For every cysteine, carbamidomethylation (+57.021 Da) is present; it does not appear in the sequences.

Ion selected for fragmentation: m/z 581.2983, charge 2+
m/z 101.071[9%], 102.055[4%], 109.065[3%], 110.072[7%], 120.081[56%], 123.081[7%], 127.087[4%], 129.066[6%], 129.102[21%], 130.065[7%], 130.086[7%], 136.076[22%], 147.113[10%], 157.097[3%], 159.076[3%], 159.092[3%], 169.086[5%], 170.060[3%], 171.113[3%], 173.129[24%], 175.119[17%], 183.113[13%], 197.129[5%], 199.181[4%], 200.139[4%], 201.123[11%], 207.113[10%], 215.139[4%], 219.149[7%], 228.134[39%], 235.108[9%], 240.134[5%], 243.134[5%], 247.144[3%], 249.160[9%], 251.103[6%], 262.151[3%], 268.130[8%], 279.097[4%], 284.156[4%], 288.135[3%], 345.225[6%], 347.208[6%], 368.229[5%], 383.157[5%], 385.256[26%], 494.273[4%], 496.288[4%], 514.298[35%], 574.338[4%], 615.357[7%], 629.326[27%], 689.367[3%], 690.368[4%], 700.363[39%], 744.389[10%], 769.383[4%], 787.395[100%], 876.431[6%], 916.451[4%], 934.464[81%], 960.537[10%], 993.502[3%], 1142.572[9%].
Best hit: AGVFSADEPLR [almost certain, 99%]
PTMs: none | Theoretical neutral mass: 1160.5826 Da | Error: -0.5 ppm | Intensity explained: 66% | Bonds covered: 8 of 10 | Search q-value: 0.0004 | Measured neutral mass: 1160.582 Da | Residues whose order the peaks leave open: A1-G2, P9-L10
Peak identities:
* 175.12 = y1 +R
* 385.26 = y3 +PL
* 514.30 = y4 +E
* 629.33 = y5 +D
* 700.36 = y6 +A
* 787.40 = y7 +S
* 934.46 = y8 +F
* 129.07 = b2 +AG
* 228.13 = b3 +V
* 368.23 = y3-NH3
* 496.29 = y4-H2O
* 769.38 = y7-H2O
* 916.45 = y8-H2O
* 101.07 = a2
* 200.14 = a3
* 129.10 = int. GV-CO
* 157.10 = int. GV
* 159.08 = int. SA
* 207.11 = int. FS-CO
* 219.15 = int. VF-CO
* 235.11 = int. FS
* 247.14 = int. VF
* 102.06 = Imm-E
* 120.08 = Imm-F

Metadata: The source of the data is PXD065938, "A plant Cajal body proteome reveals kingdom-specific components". The sample is from Nicotiana benthamiana. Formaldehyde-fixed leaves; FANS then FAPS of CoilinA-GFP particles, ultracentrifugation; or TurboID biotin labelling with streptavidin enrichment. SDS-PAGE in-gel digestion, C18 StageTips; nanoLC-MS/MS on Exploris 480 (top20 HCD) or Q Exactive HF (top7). Sample details: material: leaf; extract: streptavidin-enriched biotinylated proteins; treatment: biotin labelling; method: Q Exactive HF, top7; pooled peak list. The peptides result from digestion with trypsin. Processing: isotope clusters collapsed and converted to charge 1; other peaks left as measured.